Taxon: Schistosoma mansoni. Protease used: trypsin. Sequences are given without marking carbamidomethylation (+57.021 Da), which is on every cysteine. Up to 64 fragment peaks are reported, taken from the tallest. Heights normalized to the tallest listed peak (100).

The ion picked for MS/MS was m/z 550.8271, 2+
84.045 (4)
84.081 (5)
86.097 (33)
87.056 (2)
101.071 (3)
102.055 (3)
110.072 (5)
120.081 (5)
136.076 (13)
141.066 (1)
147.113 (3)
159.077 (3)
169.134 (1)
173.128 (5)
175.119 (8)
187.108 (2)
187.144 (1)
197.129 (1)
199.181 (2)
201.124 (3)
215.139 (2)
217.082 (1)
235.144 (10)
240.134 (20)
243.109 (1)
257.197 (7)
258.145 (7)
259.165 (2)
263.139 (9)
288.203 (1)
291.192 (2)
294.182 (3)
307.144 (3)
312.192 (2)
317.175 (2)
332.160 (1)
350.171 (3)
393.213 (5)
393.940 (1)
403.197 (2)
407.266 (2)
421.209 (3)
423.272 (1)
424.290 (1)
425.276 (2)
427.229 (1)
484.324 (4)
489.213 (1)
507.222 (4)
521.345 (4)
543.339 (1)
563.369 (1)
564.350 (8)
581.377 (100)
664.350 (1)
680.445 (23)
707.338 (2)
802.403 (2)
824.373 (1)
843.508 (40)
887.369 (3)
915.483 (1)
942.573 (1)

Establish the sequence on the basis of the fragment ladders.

The precursor at m/z 550.8271 with charge 2+ has a neutral mass of 1099.640 Da.

y ladder from the C-terminus, baseline water + proton = 19.018:
y1 175.119: +156.101 = R
y2 288.203: +113.084 = L/I
y4 484.324: +196.121 = possibly P + V
y5 581.377: +97.053 = P
y6 680.445: +99.068 = V
y7 843.508: +163.063 = Y
y8 942.573: +99.065 = V
Intact peptide (MH+) less the final y ion: 158.07 = possibly A + S, or G + T

b series, read from the N-terminus, beginning at a proton (1.007):
b2 159.077: +158.070 = possibly A + S, or G + T
b3 258.145: +99.068 = V
b4 421.209: +163.064 = Y

That gives {158.070}VYVP{196.121}LR; these steps do not settle the rest. L = Leu or Ile.

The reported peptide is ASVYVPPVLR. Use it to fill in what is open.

158.070 Da is AS, whose residues add up to 158.069.
196.121 Da is PV, whose residues add up to 196.121.
Its calculated mass is 1099.639 Da, and the precursor gives 1099.640.

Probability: 0.99
Fragment ions:
ion	m/z
y5	581.38
y7	843.51
imm. L/I	86.10
y6	680.45
b3-H2O	240.13
imm. Y	136.08
internal-VY-CO	235.14
internal-VY	263.14
y1	175.12
y5-NH3	564.35
b3	258.15
a4	393.21
y4	484.32
internal-VPP	294.18
b4	421.21
b2	159.08
internal-SVY	350.17
b4-H2O	403.20
internal-PPVL	407.27
y5^2+	291.19
internal-SV	187.11
y8	942.57
y2	288.20
b2-H2O	141.07
internal-SVY-H2O	332.16
internal-VP-CO	169.13
internal-VP	197.13